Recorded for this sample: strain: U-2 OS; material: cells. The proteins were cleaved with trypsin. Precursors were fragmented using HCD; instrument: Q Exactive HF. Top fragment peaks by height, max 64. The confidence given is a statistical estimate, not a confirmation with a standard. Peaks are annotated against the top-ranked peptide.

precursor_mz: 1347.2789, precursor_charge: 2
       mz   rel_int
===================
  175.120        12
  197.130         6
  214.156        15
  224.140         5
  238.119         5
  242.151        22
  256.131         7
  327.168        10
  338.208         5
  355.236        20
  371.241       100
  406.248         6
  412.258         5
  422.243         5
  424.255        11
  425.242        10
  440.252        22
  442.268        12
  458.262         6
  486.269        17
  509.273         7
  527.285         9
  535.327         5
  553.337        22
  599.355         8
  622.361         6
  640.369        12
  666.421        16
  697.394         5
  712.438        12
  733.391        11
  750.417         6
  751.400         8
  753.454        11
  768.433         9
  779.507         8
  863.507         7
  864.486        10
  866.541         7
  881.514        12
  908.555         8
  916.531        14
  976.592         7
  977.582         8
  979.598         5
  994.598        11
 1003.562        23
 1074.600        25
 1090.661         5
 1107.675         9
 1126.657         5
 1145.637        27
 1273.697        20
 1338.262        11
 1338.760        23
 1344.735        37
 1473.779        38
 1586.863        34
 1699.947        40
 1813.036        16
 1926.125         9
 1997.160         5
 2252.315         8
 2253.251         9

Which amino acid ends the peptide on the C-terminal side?
Arginine [R].

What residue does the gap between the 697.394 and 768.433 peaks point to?
The separation is 71.039, consistent with alanine (A) at residue mass 71.037.

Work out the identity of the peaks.
175.120 (y1 +R), 371.241 (y3 +PV), 486.269 (y4 +D), 599.355 (y5 +L), 712.438 (y6 +L), 916.531 (y8 +GF), 1003.562 (y9 +S), 1074.600 (y10 +A), 1145.637 (y11 +A), 1273.697 (y12 +Q), 1344.735 (y13 +A), 1473.779 (y14 +E), 1586.863 (y15 +L), 1699.947 (y16 +L), 1813.036 (y17 +I), 1926.125 (y18 +L), 1997.160 (y19 +A), 242.151 (b2 +QL), 355.236 (b3 +L), 442.268 (b4 +S), 697.394 (b7 +PGT), 768.433 (b8 +A), 881.514 (b9 +L), 994.598 (b10 +I), 1107.675 (b11 +L), 224.140 (b2-18), 338.208 (b3-17), 424.255 (b4-18), 425.242 (b4-17), 750.417 (b8-18), 751.400 (b8-17), 863.507 (b9-18), 864.486 (b9-17), 976.592 (b10-18), 1090.661 (b11-17), 214.156 (a2), 1338.262 (p-18^2), 1338.760 (p-17^2), 197.130 (PV internal), 238.119 (PGT-18 internal), 256.131 (PGT internal), 327.168 (PGTA internal), 440.252 (PGTAL internal), 553.337 (PGTALI internal)

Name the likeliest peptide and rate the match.
QLLSPGTALILLEAQAASGFLLDPVR, 99%

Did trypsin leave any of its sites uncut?
No site was missed.

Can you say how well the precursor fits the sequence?
Calc. m/z 1347.2655, error +10.0 ppm.